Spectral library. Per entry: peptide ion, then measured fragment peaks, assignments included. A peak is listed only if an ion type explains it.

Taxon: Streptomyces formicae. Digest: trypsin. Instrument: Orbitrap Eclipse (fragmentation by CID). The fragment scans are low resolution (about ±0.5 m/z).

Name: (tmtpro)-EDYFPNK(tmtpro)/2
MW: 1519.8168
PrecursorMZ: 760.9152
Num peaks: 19
433.32 6 y1-H2O
434.28 12 b1
451.35 21 y1
549.30 56 b2
550.29 3 b2+i
565.38 6 y2
662.42 100 y3
663.41 6 y3+i
712.42 31 b3
751.91 29 prec-H2O^2
809.49 23 y4
831.41 16 a4
859.39 83 b4
860.30 8 b4+i
972.59 56 y5
973.61 7 y5+i
1070.61 15 b6 or y6-NH3
1087.62 26 y6
1088.55 6 y6+i
Estimated confidence: 0.99

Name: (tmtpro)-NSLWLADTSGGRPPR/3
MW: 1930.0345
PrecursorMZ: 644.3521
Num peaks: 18
369.26 20 y3
370.17 4 y3+i
414.25 100 y8^2
419.30 4 b1
506.31 6 b2
619.44 31 b3
620.44 6 b3+i
622.38 16 y6-NH3
726.36 4 y7
781.95 46 b12^2
805.49 30 b4
806.36 5 b4+i
900.43 14 b5-H2O
918.53 9 b5
942.42 3 y9
989.57 4 b6
1104.64 40 b7
1105.62 16 b7+i
Estimated confidence: 0.99

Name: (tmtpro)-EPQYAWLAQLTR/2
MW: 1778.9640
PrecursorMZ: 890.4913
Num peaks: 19
406.30 6 a1
434.26 31 b1
588.38 4 y5
659.40 5 b3
701.38 3 y6
794.45 2 a4
822.53 6 b4
881.50 4 prec-H2O^2
893.44 2 b5
958.54 8 y8
1079.54 5 b6
1121.64 8 y9
1192.60 7 b7
1263.68 4 b8
1329.74 2 y11-NH3
1346.75 100 y11
1347.74 19 y11+i
1391.72 3 b9
1605.86 2 b11
Estimated confidence: 0.99